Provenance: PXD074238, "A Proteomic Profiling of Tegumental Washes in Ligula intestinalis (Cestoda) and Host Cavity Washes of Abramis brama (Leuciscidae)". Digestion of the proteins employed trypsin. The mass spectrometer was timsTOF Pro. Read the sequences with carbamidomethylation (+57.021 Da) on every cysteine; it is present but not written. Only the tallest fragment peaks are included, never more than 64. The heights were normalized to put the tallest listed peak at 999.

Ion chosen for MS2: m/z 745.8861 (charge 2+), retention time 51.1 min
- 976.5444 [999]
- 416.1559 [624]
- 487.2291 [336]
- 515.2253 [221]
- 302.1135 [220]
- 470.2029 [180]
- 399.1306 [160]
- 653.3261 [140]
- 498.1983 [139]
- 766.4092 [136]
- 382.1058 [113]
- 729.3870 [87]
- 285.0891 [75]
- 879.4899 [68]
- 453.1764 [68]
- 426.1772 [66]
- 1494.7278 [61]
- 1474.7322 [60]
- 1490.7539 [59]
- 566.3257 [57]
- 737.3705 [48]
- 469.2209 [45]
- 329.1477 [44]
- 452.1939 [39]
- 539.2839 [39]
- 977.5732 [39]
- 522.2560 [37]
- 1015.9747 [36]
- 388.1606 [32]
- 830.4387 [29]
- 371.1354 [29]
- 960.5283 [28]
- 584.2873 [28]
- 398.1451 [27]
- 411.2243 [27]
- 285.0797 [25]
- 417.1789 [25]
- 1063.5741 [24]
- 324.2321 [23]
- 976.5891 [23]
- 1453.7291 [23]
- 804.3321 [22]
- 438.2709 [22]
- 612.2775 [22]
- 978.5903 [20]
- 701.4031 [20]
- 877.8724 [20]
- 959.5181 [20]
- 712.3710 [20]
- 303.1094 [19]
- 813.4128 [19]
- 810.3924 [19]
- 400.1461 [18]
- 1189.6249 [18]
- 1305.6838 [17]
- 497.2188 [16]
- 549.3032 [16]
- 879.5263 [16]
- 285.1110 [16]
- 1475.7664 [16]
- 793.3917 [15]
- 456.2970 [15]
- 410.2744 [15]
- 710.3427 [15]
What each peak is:
- b(2), 302.11
- int DNV, 329.15
- a(3), 388.16
- b(3)-18, 398.15
- b(3)-17, 399.13
- y(3), 411.22
- b(3), 416.16
- int PILN, 438.27
- a(4), 487.23
- b(4)-18, 497.22
- b(4)-17, 498.20
- b(4), 515.23
- y(4)-17, 522.26
- y(4), 539.28
- int PILNQ, 566.33
- b(5), 612.28
- y(5), 653.33
- parent-17^2, 737.37
- y(6), 766.41
- y(7), 879.49
- y(8)-17, 959.52
- y(8), 976.54
- parent, 1490.75
Best hit: WDNVPILNQYTK
Confidence in the match: 0.99
Other possibilities: nothing close
Modifications: none | Share of listed intensity explained: 70% | Measured neutral mass: 1489.758 Da | Residues whose order the peaks leave open: W1-D2, Y10-K12